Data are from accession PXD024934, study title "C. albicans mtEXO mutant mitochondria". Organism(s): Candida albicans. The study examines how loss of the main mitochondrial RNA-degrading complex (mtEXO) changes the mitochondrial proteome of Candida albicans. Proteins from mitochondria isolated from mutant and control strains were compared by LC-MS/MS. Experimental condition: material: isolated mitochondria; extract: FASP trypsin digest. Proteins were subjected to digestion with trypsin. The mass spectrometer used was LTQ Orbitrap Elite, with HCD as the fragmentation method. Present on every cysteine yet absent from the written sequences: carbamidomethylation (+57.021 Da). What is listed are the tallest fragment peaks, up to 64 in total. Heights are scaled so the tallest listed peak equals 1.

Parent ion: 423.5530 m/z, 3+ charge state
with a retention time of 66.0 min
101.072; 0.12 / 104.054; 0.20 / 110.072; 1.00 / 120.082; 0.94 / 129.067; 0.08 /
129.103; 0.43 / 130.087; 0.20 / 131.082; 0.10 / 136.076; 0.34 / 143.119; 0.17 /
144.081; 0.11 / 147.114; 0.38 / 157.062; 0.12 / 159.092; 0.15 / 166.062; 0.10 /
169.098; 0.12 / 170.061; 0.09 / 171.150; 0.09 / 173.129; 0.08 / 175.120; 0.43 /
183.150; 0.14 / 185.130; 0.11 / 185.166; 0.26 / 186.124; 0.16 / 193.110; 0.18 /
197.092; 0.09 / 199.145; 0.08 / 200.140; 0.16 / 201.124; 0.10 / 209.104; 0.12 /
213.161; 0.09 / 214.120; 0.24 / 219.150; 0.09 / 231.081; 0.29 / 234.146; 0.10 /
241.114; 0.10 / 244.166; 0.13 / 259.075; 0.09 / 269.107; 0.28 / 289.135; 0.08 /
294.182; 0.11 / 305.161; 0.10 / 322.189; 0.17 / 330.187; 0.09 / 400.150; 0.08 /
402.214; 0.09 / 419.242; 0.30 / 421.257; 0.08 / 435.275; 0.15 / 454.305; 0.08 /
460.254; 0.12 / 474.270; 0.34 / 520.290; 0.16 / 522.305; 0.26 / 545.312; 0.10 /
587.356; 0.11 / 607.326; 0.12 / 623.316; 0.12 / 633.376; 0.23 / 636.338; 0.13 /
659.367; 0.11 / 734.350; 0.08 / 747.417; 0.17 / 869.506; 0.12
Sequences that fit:
#1 MHMPLHSIFR - 0.99
Molecular formula: C57H89N17O12S2; Theoretical neutral mass: 1267.6318 Da; Precursor mass error: +4.2 ppm; Cleavages seen: 7 of 9; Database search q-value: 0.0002; From protein: Lanosterol 14-alpha demethylase (ERG11, P10613); Protein positions: 372-381; Species: Candida albicans; Residues the ladder does not order: M1-H2, P4-L5
Assigned peaks:
imm M	104.054
imm H	110.072
imm F	120.082
y1	175.120
a2	241.114
b2	269.107
y2-17	305.161
y2	322.189
y5^2	330.187
b3	400.150
y3	435.275
y4	522.305
y5	659.367
y7	869.506
Probably co-isolated: VNLTPFR [z=2] - b2 214.120, y3 419.242, y4 520.290, y5 633.376, y6 747.417